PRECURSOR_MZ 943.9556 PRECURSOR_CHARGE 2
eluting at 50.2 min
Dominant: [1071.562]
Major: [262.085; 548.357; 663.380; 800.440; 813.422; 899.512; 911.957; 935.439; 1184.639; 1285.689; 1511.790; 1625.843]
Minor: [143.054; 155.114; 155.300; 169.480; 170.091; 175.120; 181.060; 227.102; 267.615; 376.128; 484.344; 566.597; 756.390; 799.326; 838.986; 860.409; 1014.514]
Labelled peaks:
y1 175.120
y4 548.357
y5 663.380
y6 800.440
y7 899.512
y9 1071.562
y10 1184.639
y11 1285.689
y13 1511.790
y13^2+ 756.390
y15 1625.843
y15^2+ 813.422
b2 262.085
b4 376.128
b8-NH3 799.326
prec-CH4SO^2+ 911.957
prec-NH3^2+ 935.439
int. PE 227.102
Top hit: NM[+15.9949]GGPETLGDVHDFLLR (99%)
Molecular formula: C81H127N23O27S
Monoisotopic mass: 1885.8992 Da
Share of listed intensity explained: 85%
Backbone bonds with an ion: 10 of 16
Protein match: Ferrochelatase, mitochondrial (FECH, P22830)
Taxon: Homo sapiens
Precursor neutral mass: 1885.897 Da
Order not fixed by the main ion series: N1-M2, P5-E6, G9-D10, F14-L16

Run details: Derived from Homo sapiens. Fragmentation was done with HCD.